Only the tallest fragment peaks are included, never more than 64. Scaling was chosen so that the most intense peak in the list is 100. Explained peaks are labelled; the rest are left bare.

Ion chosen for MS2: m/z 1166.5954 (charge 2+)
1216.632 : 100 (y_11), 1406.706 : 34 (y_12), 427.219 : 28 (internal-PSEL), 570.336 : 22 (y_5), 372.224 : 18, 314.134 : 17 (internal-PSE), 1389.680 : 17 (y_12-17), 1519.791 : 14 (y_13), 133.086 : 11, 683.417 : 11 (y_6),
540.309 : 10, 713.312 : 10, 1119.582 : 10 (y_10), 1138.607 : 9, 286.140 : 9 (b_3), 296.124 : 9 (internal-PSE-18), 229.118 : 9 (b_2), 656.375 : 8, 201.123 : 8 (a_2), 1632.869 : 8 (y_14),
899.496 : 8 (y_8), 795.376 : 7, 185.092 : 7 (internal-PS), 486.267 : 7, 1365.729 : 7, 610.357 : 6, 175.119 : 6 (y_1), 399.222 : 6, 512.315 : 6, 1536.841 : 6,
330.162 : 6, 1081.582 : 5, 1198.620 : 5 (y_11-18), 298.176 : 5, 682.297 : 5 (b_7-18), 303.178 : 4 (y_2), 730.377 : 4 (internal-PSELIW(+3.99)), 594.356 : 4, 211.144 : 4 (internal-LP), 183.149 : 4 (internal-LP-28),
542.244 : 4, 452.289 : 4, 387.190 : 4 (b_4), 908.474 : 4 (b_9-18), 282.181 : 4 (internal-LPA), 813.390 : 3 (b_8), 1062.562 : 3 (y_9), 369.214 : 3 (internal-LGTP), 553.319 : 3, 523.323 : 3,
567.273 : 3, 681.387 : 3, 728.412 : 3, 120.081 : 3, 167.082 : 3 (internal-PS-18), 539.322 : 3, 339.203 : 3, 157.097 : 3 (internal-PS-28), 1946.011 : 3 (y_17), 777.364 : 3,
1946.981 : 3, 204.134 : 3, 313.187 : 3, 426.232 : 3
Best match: DLGTPSELIW(+3.99)PGYSELPAVQR
Certainty: fairly high, 90%
PTMs: oxidation to kynurenine on W10; Formula: C105H162N26O34; Calculated mass: 2331.1747 Da; Precursor mass error: +0.7 ppm; Share of listed intensity explained: 67%; Bond coverage: 14 of 20; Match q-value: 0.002; Precursor neutral mass: 2331.176 Da; Order taken from the database: D1-L2, P5-E7, S14-E15, P17-V19

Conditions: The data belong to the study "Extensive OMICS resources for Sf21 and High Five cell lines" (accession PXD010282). The study covers Spodoptera frugiperda and Trichoplusia ni. Experimental condition: strain: Sf21; material: cells; extract: tryptic peptides, high pH reversed-phase prefractionated; method: MaxQuant Andromeda peak list, HCD FTMS. Enzyme used for proteolysis: trypsin. Charge deconvolution was applied to those fragments whose charge was readable.